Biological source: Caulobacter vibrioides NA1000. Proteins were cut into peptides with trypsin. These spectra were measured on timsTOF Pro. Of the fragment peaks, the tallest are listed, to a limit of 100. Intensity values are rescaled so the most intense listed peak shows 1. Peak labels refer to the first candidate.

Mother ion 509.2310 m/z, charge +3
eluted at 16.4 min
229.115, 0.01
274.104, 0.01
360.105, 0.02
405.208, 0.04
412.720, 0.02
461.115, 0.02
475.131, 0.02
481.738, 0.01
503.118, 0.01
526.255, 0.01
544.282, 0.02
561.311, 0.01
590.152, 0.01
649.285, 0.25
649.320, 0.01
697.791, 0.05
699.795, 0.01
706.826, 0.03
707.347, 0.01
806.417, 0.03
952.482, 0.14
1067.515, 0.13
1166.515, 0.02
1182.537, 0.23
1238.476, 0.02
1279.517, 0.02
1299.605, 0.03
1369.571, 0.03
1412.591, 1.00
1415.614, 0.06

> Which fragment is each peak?
m/z 1412.591: y11
m/z 649.285: y10^2+
m/z 1182.537: y9
m/z 952.482: y7
m/z 1067.515: y8
m/z 697.791: y11-18^2+
m/z 405.208: y3
m/z 806.417: y6-17
m/z 461.115: int DDDD
m/z 544.282: y4-17
m/z 475.131: int DDDE
m/z 360.105: int DDE
m/z 707.347: y5-17
m/z 561.311: y4
m/z 229.115: b2

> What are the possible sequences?
IDDDDEVYRTER (confidence 0.99)